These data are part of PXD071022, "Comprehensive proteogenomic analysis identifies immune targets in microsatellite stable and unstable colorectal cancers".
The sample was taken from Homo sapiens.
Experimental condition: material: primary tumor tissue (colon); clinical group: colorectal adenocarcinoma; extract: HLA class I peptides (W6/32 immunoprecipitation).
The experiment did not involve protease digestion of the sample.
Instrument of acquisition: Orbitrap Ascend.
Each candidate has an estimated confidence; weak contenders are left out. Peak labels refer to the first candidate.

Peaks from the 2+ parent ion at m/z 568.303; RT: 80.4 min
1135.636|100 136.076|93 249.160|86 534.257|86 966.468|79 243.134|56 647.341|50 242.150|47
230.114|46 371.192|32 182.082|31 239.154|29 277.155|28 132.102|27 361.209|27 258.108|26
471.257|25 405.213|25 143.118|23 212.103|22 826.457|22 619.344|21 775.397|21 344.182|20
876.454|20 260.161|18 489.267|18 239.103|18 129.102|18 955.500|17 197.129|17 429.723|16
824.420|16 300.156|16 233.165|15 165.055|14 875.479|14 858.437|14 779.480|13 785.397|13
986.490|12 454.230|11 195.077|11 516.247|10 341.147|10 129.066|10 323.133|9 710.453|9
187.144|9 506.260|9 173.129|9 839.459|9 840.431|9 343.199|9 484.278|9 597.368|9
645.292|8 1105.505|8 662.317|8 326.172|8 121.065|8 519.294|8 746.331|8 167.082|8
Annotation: y1 +L at 132.10 | y2 +Q at 260.16 | y3 +T at 361.21 | y4 +Q at 489.27 | b2 +YL at 277.16 | b3 +Q at 405.21 | b4 +E at 534.26 | b5 +I at 647.34 | b6 +Q at 775.40 | b7 +T at 876.45 | y2-NH3 at 243.13 | y3-H2O at 343.20 | y3-NH3 at 344.18 | y4-H2O at 471.26 | b4-H2O at 516.25 | b7-H2O at 858.44 | b8-H2O at 986.49 | a2 at 249.16 | a4 at 506.26 | a5 at 619.34 | QT-H2O internal at 212.10 | QT internal at 230.11 | QE internal at 258.11 | LQEI internal at 484.28 | imm. Y at 136.08
Peptide candidates:
  YLQEIQTQL - 99%
Elemental formula: C51H82N12O17; Monoisotopic mass: 1134.5921 Da; Bonds covered: 7 of 8; Source protein: Sentrin-specific protease 7 (SENP7, Q9BQF6); Position in protein: 596-604; Observed mass: 1134.591 Da; Residues the ladder does not order: Y1-L2
Further peaks fit a co-eluting peptide: AVAERLWEY (2+), giving y1 at 182.08 | b3 at 242.15 | b4 at 371.19 | b7 at 826.46 | b8 at 955.50 | y7 at 966.47